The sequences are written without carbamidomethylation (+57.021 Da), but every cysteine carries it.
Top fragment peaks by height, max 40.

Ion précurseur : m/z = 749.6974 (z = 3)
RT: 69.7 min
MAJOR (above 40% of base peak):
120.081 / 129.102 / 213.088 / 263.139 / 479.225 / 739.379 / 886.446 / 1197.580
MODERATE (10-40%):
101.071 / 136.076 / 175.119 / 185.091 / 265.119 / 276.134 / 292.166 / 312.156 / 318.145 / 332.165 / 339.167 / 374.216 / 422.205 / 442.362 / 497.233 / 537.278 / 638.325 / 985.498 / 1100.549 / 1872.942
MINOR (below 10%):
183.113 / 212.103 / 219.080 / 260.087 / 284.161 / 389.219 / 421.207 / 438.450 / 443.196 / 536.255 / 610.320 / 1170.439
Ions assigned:
175.119 → y1
374.216 → y4
537.278 → y5
638.325 → y6
739.379 → y7
886.446 → y8
985.498 → y9
1100.549 → y10
1197.580 → y11
276.134 → b2
389.219 → b3
536.255 → b4
185.091 → int PD-CO
213.088 → int PD
219.080 → int M[Oxidation]A
260.087 → int SGD
265.119 → int TY
312.156 → int PDV
332.165 → int IM[Oxidation]A
101.071 → imm(Q)
120.081 → imm(F)
136.076 → imm(Y)
Interpretation: FQIM[Oxidation]AASGDIPDVFTTYAGAR
Confidence in the match: very high, 99%
Modifications: oxidation on M4
Mass error: +1.2 ppm
Matched intensity: 60%
Bond coverage: 12 of 20
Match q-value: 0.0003
Protein match: Multiple sugar transport system substrate-binding protein (HMPREF9195_01391, A0AA87NRL8)
Location: 83-103
Neutral mass: 2246.070 Da

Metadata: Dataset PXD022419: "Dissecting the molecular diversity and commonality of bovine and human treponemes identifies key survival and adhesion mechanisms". Conditions of this sample: material: cell pellet. Proteins were proteolysed with trypsin. Data were collected on Q Exactive.